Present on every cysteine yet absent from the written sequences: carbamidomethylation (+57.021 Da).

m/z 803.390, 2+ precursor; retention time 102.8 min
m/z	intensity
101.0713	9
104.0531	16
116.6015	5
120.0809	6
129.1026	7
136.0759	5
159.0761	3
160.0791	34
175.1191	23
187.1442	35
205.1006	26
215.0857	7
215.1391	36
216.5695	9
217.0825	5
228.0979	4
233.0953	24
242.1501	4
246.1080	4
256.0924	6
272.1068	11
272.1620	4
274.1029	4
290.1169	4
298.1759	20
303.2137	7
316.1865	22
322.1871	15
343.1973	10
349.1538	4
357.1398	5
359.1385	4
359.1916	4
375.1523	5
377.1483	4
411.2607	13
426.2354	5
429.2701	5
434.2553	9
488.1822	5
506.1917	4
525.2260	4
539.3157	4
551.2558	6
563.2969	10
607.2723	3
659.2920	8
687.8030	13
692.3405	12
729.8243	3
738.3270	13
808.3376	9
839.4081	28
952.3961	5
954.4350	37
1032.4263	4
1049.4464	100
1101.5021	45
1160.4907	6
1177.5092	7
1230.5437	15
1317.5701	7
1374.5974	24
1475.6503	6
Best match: TITLQPGSPCNDFR
Confidence: 99%
Chemical formula: C68H108N20O23S | Monoisotopic mass: 1604.7617 Da | Cleavages seen: 9 of 13 | Protein match: Disintegrin and metalloproteinase domain-containing protein 10 (ADAM10, O14672) | Protein positions: 623-636 | Taxon: Homo sapiens | Observed mass: 1604.765 Da | Residues whose order the peaks leave open: T1-I2, G7-S8, P9-C10, N11-D12
Interpreted peaks:
101.0713	9	imm(Q)
104.0531	16	n/a
116.6015	5	n/a
120.0809	6	imm(F)
129.1026	7	n/a
136.0759	5	n/a
159.0761	3	n/a
160.0791	34	n/a
175.1191	23	y(1)
187.1442	35	a(2)
205.1006	26	n/a
215.0857	7	n/a
215.1391	36	b(2)
216.5695	9	n/a
217.0825	5	n/a
228.0979	4	n/a
233.0953	24	n/a
242.1501	4	internal LQ
246.1080	4	n/a
256.0924	6	n/a
272.1068	11	n/a
272.1620	4	n/a
274.1029	4	n/a
290.1169	4	n/a
298.1759	20	b(3)-H2O
303.2137	7	n/a
316.1865	22	b(3)
322.1871	15	y(2)
343.1973	10	internal TLQ
349.1538	4	n/a
357.1398	5	n/a
359.1385	4	n/a
359.1916	4	n/a
375.1523	5	n/a
377.1483	4	n/a
411.2607	13	b(4)-H2O
426.2354	5	n/a
429.2701	5	b(4)
434.2553	9	n/a
488.1822	5	n/a
506.1917	4	n/a
525.2260	4	y(9)(2+)
539.3157	4	b(5)-H2O
551.2558	6	y(4)
563.2969	10	n/a
607.2723	3	n/a
659.2920	8	n/a
687.8030	13	y(12)-NH3(2+)
692.3405	12	n/a
729.8243	3	n/a
738.3270	13	n/a
808.3376	9	y(6)
839.4081	28	n/a
952.3961	5	y(8)
954.4350	37	n/a
1032.4263	4	y(9)-NH3
1049.4464	100	y(9)
1101.5021	45	n/a
1160.4907	6	n/a
1177.5092	7	y(10)
1230.5437	15	n/a
1317.5701	7	n/a
1374.5974	24	y(12)-NH3
1475.6503	6	n/a
Further peaks fit a co-eluting peptide: MTGSEFDFEEMKR (2+), giving 233.0953 = b(2) | 290.1169 = b(3) | 303.2137 = y(2) | 377.1483 = b(4) | 434.2553 = y(3) | 506.1917 = b(5) | 563.2969 = y(4) | 692.3405 = y(5) | 839.4081 = y(6) | 954.4350 = y(7) | 1101.5021 = y(8) | 1230.5437 = y(9) | 1317.5701 = y(10) | 1475.6503 = y(12)

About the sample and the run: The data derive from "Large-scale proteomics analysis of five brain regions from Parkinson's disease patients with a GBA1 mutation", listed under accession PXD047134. The sample is from Homo sapiens. Experimental condition: material: brain tissue; clinical group: control. Cleaved with trypsin. Tandem mass spectra were obtained on Q Exactive HF by means of HCD fragmentation.